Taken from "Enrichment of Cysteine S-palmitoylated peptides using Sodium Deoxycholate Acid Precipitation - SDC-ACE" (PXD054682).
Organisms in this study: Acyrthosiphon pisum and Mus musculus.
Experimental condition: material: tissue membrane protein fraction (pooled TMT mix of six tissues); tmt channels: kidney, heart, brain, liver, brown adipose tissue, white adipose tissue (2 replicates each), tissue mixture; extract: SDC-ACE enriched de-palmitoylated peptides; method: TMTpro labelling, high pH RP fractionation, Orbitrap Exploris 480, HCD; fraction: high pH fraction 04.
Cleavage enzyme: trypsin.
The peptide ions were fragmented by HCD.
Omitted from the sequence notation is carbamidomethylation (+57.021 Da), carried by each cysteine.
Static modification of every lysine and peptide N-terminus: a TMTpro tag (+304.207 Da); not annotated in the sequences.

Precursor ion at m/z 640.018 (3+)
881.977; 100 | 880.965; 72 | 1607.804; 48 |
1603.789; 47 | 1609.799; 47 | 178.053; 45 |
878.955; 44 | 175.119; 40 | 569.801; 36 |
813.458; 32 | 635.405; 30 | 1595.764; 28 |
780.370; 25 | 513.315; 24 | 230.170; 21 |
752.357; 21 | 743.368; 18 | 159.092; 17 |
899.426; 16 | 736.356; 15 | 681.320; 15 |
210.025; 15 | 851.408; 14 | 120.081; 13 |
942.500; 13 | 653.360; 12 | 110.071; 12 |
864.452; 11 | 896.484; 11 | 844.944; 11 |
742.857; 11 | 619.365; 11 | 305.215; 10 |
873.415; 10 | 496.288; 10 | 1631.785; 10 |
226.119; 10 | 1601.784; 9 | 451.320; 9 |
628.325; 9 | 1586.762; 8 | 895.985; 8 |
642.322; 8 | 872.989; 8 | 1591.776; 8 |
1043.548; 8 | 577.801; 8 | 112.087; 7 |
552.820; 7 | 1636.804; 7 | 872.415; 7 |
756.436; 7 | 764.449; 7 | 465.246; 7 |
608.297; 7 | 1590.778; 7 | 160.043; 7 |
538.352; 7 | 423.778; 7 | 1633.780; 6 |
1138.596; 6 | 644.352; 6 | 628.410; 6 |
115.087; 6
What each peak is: 451.32 -> y1, 538.35 -> y2, 635.41 -> y3, 764.45 -> y4, 619.37 -> y8++, 465.25 -> b1, 681.32 -> b3, 752.36 -> b4, 899.43 -> b5, 577.80 -> b7++, 642.32 -> b8++, 112.09 -> Imm-R-NH3, 120.08 -> Imm-F, 305.22 -> tag ion
Rank 1: CSEAFVREPSK 90%
Modified residues: only the fixed ones | Molecular formula: C71[13C]14H138N18[15N]4O25S | Calculated mass: 1917.0275 Da | Matched intensity: 15% | Backbone bonds with an ion: 8 of 10 | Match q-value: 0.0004 | Taxon: Mus musculus | Precursor neutral mass: 1917.032 Da | Order not shown by the fragments: S2-E3, V6-R7
Likely co-fragmented peptide: RAIASATEGGSVPQIR/3 at m/z 639.70, with 175.12 -> y1, 513.32 -> y4, 756.44 -> y7, 813.46 -> y8, 942.50 -> y9, 1043.55 -> y10